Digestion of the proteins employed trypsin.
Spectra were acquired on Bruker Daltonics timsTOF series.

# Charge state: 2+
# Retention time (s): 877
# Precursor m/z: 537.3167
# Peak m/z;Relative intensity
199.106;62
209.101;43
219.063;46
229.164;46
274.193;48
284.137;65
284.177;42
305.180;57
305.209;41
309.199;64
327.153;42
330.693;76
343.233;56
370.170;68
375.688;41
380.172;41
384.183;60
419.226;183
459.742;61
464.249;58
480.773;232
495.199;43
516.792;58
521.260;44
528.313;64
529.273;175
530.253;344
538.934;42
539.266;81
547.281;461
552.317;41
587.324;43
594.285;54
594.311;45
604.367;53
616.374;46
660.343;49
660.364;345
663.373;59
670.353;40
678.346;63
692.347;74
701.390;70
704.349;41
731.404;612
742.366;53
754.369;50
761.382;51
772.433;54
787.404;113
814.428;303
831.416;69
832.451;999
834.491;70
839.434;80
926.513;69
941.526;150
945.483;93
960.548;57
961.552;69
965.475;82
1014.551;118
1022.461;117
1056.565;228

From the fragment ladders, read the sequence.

The neutral mass is 1072.619 Da for the 2+ precursor at m/z 537.3167.

We read the y series from the C-terminus, starting from water plus a proton (19.018):
y? 305.180: +286.162 = residues not identified by this step
y? 419.226: +114.046 = N
y? 547.281: +128.055 = Q
y? 660.364: +113.083 = L/I
y? 731.404: +71.040 = A
y? 832.451: +101.047 = T
y? 960.548: +128.097 = K
From the final y ion to the whole peptide (MH+): 113.08 = L/I

Reading, N- to C-terminus: LKTALQN[gap 286.162] (unresolved stretches are given as masses). L = Leu or Ile.

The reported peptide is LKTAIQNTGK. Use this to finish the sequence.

286.162: TGK, 286.164 by calculation
The peptide's calculated mass is 1072.624 Da.

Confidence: 99%
Fragment matches: 305.18 (y3), 330.69 (y6++), 343.23 (b3), 419.23 (y4), 480.77 (y9++), 528.31 (precursor-H2O++), 529.27 (y5-H2O), 530.25 (y5-NH3), 547.28 (y5), 660.36 (y6), 731.40 (y7), 814.43 (y8-H2O), 832.45 (y8), 960.55 (y9), 961.55 (y9 iso1)